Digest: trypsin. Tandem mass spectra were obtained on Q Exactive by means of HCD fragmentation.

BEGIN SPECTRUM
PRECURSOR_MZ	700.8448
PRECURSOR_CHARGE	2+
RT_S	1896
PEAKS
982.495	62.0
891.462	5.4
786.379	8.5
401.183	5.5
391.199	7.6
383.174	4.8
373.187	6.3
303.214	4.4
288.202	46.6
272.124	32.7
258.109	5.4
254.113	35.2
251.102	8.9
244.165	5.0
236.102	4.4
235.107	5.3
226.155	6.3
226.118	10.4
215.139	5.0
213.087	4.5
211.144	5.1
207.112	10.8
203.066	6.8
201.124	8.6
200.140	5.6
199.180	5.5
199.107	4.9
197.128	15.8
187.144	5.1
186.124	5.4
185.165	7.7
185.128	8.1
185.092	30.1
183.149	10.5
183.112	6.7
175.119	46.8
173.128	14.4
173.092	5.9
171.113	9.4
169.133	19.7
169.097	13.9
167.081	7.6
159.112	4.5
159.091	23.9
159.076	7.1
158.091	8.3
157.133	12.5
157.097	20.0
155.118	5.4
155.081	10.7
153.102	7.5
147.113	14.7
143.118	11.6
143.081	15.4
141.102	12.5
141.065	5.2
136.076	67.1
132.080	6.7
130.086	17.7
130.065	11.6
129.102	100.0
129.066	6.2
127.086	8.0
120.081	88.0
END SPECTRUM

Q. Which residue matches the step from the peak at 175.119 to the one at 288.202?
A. gap=113.083; residue=leucine or isoleucine (L/I); residue mass=113.084

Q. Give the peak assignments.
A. 175.119 (y1 +R); 288.202 (y2 +L); 786.379 (y6); 982.495 (y8 +PV); 185.092 (b2 +SP); 272.124 (b3 +S); 158.091 (y1-17); 167.081 (b2-18); 254.113 (b3-18); 401.183 (b4-18); 157.097 (a2); 169.133 (int PV-28); 197.128 (int PV); 207.112 (int SF-28); 235.107 (int SF); 120.081 (imm(F)); 136.076 (imm(Y))

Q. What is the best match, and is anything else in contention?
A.
#1 SPSFPVYGYDLR, secure